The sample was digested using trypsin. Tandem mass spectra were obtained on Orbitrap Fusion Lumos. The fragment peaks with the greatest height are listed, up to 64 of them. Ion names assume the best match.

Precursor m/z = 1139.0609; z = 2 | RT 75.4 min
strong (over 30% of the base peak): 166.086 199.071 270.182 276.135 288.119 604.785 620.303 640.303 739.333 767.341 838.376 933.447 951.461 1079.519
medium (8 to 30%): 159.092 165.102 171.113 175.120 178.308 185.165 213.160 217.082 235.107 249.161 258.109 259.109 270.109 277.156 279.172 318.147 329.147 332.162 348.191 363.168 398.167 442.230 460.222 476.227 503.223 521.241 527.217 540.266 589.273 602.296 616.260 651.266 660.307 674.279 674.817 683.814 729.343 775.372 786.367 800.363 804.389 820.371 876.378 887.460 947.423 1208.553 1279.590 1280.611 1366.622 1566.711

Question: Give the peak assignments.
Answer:
166.09	y1
259.11	b2-NH3
270.11	int. EAS-H2O
270.18	int. LVG
276.14	b2
279.17	y2
288.12	int. EAS
318.15	int. AVM[Oxidation]
329.15	int. QEA
332.16	int. M[Oxidation]AL
348.19	int. AYL
363.17	b3
442.23	int. ALQE
460.22	int. M[Oxidation]ALQ
503.22	b5-H2O
521.24	b5
602.30	b6-H2O
620.30	b6
767.34	b7
820.37	b8-H2O
838.38	b8
887.46	b9-CH4SO
933.45	b9-H2O
951.46	b9
1079.52	b10
1208.55	b11
1279.59	b12
1366.62	b13
1566.71	b15

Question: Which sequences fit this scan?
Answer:
  FQSSAVM[Oxidation]ALQEASEAYLVGLF (almost certain)

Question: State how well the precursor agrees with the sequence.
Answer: Taking 1139.0590 as the calculated m/z, the error equals +1.7 ppm.